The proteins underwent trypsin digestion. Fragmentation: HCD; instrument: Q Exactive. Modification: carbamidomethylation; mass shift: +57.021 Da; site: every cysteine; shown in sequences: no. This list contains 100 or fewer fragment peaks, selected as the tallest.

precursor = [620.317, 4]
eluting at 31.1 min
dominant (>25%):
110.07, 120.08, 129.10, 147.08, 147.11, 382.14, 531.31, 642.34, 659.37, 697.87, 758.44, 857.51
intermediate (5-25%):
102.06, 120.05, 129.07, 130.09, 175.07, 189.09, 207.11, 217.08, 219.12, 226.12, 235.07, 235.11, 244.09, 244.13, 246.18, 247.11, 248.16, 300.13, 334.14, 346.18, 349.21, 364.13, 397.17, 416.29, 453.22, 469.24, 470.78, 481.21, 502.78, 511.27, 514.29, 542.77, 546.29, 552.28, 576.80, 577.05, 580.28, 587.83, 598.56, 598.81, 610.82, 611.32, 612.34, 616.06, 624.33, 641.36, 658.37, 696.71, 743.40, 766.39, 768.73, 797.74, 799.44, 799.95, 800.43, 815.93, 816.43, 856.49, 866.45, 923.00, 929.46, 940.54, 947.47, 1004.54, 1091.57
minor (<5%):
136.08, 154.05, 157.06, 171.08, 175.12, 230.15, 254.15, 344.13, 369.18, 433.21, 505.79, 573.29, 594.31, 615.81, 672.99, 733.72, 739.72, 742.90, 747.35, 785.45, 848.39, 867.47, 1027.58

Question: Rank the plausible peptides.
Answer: SSSEDKITVHFINRDGETLTTK
Probability correct: 99%

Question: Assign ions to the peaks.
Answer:
mz,ion
129.10,y1-18
147.11,y1
120.08,imm F
110.07,imm H
147.08,a2
697.87,y12^2+
130.09,y1-17
866.45,y15^2+
511.27,y13^3+
766.39,y13^2+
768.73,y20^3+
175.07,b2
923.00,y16^2+
248.16,y2
624.33,y11^2+
102.06,imm E
598.81,y21^4+ isotope
577.05,y20^4+ isotope
576.80,y20^4+
598.56,y21^4+
658.37,y17^3+
816.43,y14^2+ isotope
349.21,y3
947.47,b9
244.09,b3-18
797.74,y21^3+
542.77,b10^2+
929.46,b9-18
815.93,y14^2+
696.71,y18^3+
616.06,p-17^4+
747.35,b7
230.15,y2-18
157.06,b2-18
739.72,y19^3+
848.39,b8
615.81,p-18^4+
672.99,b18^3+